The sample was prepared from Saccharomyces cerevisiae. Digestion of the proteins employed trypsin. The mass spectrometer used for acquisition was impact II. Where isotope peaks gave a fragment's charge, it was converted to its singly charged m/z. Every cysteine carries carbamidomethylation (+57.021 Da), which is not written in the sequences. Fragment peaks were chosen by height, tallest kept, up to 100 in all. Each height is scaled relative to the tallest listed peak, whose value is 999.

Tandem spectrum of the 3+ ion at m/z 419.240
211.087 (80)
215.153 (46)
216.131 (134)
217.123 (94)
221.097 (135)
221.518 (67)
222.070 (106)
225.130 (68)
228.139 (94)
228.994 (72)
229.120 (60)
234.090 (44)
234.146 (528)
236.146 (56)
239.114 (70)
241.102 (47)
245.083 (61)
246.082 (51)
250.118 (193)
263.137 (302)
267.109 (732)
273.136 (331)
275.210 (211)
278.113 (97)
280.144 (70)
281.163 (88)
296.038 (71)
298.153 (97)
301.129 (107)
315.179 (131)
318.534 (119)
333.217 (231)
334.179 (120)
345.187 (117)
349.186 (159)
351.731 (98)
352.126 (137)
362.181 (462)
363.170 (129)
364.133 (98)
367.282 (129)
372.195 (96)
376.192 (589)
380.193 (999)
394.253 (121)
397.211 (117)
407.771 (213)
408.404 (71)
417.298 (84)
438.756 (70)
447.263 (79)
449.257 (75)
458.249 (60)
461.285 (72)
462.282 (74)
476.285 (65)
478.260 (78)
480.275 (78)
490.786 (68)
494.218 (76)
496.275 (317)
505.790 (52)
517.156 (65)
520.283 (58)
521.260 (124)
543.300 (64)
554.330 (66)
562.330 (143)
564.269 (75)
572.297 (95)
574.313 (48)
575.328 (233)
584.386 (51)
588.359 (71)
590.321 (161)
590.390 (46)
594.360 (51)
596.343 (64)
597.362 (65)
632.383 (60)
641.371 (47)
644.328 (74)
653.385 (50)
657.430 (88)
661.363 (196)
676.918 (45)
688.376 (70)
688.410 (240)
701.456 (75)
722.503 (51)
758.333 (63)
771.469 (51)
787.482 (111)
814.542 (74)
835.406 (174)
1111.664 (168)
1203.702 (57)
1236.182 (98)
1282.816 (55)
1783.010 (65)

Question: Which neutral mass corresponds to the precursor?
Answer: 1254.698 Da, the result of (m/z minus 1.00728) times 3.

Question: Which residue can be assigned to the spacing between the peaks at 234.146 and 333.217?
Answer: The separation is 99.071, consistent with valine (V) at residue mass 99.068.

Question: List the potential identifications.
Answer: EHLPLAVYVSK [very high]

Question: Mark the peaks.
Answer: 234.146: y2 | 333.217: y3 | 496.275: y4 | 438.756: y8²⁺ | 267.109: b2 | 380.193: b3 | 590.321: b5 | 661.363: b6 | 216.131: y2-H2O | 478.260: y4-H2O | 362.181: b3-H2O | 239.114: a2 | 562.330: a5 | 447.263: internal-LAVY | 461.285: internal-HLPL

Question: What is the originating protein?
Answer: MIOREX complex component 6 (MRX6, P48564), residues 369 to 379.